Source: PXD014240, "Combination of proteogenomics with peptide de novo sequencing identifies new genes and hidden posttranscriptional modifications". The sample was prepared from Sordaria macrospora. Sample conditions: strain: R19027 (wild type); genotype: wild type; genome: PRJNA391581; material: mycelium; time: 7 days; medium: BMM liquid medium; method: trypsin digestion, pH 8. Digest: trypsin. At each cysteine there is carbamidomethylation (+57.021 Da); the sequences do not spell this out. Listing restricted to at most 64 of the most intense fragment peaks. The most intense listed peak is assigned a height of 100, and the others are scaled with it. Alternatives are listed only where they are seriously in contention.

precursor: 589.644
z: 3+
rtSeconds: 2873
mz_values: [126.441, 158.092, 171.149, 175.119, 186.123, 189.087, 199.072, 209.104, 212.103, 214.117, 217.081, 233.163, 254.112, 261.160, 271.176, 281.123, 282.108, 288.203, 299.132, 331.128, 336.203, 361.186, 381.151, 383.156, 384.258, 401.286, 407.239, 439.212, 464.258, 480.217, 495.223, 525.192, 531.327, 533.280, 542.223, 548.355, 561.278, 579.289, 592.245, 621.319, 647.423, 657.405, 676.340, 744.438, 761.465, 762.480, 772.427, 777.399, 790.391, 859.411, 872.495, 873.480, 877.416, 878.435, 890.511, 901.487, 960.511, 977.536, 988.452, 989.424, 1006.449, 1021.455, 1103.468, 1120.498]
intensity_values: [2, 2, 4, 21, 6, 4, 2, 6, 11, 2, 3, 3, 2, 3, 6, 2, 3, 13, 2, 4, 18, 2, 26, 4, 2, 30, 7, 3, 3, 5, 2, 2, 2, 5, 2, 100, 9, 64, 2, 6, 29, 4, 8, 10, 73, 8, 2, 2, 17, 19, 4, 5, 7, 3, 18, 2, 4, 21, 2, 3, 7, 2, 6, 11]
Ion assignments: 175.119: y1 +R | 288.203: y2 +L | 401.286: y3 +L | 548.355: y4 +F | 647.423: y5 +V | 761.465: y6 +N | 890.511: y7 +E | 977.536: y8 +S | 336.203: b3 +VVH | 407.239: b4 +A | 464.258: b5 +G | 579.289: b6 +D | 676.340: b7 +P | 877.416: b9 +NS | 439.212: b9++ | 1006.449: b10 +E | 1120.498: b11 +N | 158.092: y1-NH3 | 271.176: y2-NH3 | 384.258: y3-NH3 | 531.327: y4-NH3 | 744.438: y6-NH3 | 872.495: y7-H2O | 873.480: y7-NH3 | 960.511: y8-NH3 | 561.278: b6-H2O | 859.411: b9-H2O | 988.452: b10-H2O | 989.424: b10-NH3 | 495.223: b10-NH3++ | 1103.468: b11-NH3 | 171.149: a2 | 186.123: internal NV-CO | 189.087: internal SE-CO | 199.072: internal SE-H2O | 209.104: internal HA | 212.103: internal PN | 214.117: internal NV | 217.081: internal SE | 233.163: internal FL-CO | 261.160: internal FL | 281.123: internal PNS-H2O | 299.132: internal PNS | 361.186: internal NVF | 381.151: internal HAGD | 542.223: internal PNSEN
Proposed peptides: {"VVHAGDPNSENVFLLR": "99%"}
Mods: none
Elemental formula: C78H123N23O24
Cleavages seen: 13 of 15
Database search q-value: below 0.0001
Precursor neutral mass: 1765.910 Da